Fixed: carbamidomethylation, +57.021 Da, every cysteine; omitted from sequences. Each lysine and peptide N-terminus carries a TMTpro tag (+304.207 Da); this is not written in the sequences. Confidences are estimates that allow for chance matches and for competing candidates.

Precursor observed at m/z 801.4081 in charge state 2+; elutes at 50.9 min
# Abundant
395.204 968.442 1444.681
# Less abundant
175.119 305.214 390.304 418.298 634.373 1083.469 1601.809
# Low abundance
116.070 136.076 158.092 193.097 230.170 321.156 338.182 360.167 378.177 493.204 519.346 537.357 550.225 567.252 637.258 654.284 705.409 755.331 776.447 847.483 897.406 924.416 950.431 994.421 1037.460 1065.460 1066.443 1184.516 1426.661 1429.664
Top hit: LTN[Deamidated]AAATSGDGYR - 99%
Mods: deamidation on N3; Matched intensity: 79%; Source protein: Prolyl 3-hydroxylase 1 (P3h1, Q3V1T4); Taxon: Mus musculus; Stretches of unproven order: G9-D10
Ion assignments: y1+ = 175.119, y2+ = 338.182, y3+ = 395.204, y5+ = 567.252, y6+ = 654.284, y7+ = 755.331, y9+ = 897.406, y10+ = 968.442, y11+ = 1083.469, y12+ = 1184.516, b1+ = 418.298, b2+ = 519.346, b3+ = 634.373, b4+ = 705.409, b5+ = 776.447, b6+ = 847.483, y1-NH3+ = 158.092, y2-NH3+ = 321.156, y4-NH3+ = 493.204, y5-NH3+ = 550.225, y6-NH3+ = 637.258, y10-H2O+ = 950.431, y11-H2O+ = 1065.460, y11-NH3+ = 1066.443, a1+ = 390.304, parent+ = 1601.809, immonium Y = 136.076, intact tag = 305.214

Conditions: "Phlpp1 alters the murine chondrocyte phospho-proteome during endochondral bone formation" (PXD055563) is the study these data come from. The sample was taken from Mus musculus. Conditions of this sample: material: chondrocytes; extract: total protein (unenriched); fraction: 08. The peptides result from digestion with trypsin. Data acquired on Orbitrap Fusion Lumos.